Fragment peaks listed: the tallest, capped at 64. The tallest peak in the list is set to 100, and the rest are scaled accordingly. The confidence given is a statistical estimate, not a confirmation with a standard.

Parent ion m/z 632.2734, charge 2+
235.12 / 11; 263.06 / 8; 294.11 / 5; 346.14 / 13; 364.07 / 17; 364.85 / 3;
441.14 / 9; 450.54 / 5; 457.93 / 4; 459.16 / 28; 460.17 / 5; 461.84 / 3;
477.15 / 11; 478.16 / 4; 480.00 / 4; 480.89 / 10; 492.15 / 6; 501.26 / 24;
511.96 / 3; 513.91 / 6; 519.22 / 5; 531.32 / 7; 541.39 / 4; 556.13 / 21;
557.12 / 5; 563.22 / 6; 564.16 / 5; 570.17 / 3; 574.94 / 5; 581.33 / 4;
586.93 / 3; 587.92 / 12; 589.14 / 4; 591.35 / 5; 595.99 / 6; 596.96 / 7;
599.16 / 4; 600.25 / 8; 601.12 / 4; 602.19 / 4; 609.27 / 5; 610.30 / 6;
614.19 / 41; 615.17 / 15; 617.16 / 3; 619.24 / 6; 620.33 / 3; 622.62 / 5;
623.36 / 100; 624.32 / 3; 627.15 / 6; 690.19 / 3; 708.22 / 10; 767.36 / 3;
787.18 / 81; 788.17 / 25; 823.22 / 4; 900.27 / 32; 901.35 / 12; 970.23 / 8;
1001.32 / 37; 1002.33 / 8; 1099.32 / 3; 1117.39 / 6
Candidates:
1. DFTLC(+57.02)ADM(+15.99)FK [99%]
Modifications: carbamidomethylation on C5 and oxidation on M8; Elemental formula: C55H82N12O18S2; Error: +0.9 ppm; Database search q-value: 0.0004; Source protein: GTP cyclohydrolase-2 (ribA, P0A7I8); Organism: Escherichia coli; Residues the ladder does not order: D1-F2
Annotated peaks: a2 at 235.12 | b2 at 263.06 | y2 at 294.11 | b3-H2O at 346.14 | b3 at 364.07 | y3 at 441.14 | b4-H2O at 459.16 | b4 at 477.15 | b4 isotope at 478.16 | y8^2 at 501.26 | y4 at 556.13 | y4 isotope at 557.12 | b5-H2O at 619.24 | precursor-H2O^2 at 623.36 | y5 at 627.15 | b6-H2O at 690.19 | b6 at 708.22 | y6 at 787.18 | y6 isotope at 788.17 | b7 at 823.22 | y7 at 900.27 | y7 isotope at 901.35 | b8 at 970.23 | y8 at 1001.32 | y8 isotope at 1002.33 | b9-H2O at 1099.32 | b9 at 1117.39

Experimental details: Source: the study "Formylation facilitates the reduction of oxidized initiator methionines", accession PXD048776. The sample was prepared from Escherichia coli. Experimental condition: method: C18 nanoLC, Orbitrap Fusion Lumos, positive mode, DDA CID. The proteins underwent trypsin digestion. The method of fragmentation was CID. Fragment tolerance: 0.5 m/z.